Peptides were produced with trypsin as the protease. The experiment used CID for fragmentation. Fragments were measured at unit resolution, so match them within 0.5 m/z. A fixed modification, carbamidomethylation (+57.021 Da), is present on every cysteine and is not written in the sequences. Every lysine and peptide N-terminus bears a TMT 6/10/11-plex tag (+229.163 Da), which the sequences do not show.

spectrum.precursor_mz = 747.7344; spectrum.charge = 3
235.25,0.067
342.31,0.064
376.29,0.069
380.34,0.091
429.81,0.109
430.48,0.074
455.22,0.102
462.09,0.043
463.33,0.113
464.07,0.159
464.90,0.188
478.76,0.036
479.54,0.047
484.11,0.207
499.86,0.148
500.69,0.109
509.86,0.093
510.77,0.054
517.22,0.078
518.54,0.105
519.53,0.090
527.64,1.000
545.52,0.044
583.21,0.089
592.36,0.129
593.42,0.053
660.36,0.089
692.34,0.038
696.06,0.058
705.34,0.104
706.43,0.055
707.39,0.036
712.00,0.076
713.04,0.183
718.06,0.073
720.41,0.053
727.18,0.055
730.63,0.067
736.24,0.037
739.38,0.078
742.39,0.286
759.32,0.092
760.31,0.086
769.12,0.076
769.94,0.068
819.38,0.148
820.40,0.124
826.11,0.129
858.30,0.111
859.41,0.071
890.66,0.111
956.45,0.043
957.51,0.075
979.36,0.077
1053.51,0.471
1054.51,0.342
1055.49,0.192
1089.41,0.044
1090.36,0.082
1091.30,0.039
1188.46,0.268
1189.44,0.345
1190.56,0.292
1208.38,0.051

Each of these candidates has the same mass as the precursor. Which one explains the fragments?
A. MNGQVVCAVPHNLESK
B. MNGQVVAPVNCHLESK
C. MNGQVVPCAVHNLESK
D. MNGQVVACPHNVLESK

Answer: A
Count the b and y ions that match: 18 for A, 10 for B, 15 for C and 12 for D.

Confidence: very high, 99%
Fragment ions: 376.29 y1; 380.34 b5^2+; 429.81 b6^2+; 463.33 y2; 478.76 y6^2+; 509.86 b7^2+; 527.64 y7^2+; 592.36 y3; 593.42 y3 iso1; 660.36 b4; 692.34 y10^2+; 705.34 y4; 706.43 y4 iso1; 712.00 b11^2+; 742.39 b5-17 or y11^2+; 759.32 b5; 769.12 b12^2+; 819.38 y5; 858.30 b6; 859.41 b6 iso1; 956.45 y6; 1053.51 y7; 1054.51 y7 iso1; 1089.41 b8; 1188.46 b9